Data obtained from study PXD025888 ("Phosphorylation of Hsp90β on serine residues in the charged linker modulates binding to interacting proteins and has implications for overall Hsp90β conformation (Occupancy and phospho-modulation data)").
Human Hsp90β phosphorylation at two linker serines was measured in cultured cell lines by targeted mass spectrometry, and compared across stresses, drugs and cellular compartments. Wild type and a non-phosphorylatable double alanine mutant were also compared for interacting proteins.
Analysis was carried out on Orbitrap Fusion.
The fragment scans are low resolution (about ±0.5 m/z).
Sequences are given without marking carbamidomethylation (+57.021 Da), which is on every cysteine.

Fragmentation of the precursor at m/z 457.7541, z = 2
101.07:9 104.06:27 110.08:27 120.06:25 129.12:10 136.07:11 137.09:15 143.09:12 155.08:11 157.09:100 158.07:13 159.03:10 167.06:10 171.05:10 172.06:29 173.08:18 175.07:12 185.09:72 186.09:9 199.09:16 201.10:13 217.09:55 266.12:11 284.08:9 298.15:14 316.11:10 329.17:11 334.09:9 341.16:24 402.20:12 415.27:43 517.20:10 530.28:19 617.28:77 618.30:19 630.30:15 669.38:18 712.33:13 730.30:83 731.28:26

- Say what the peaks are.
  imm(M) (104.06); a2 (157.09); b2-18 or y1-18 (167.06); y1 or b2 (185.09); y2 (284.08); b3 (298.15); y3 (415.27); y4 (530.28); y5 (617.28); y5 isotope (618.30); b7-18 or y6-18 (712.33); y6 (730.30); y6 isotope (731.28)

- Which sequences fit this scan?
  - ALLSDMVR(+10) (confidence 0.99)

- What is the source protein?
  Transcription elongation regulator 1 (TCERG1, O14776), residues 905 to 912.

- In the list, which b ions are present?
  b3.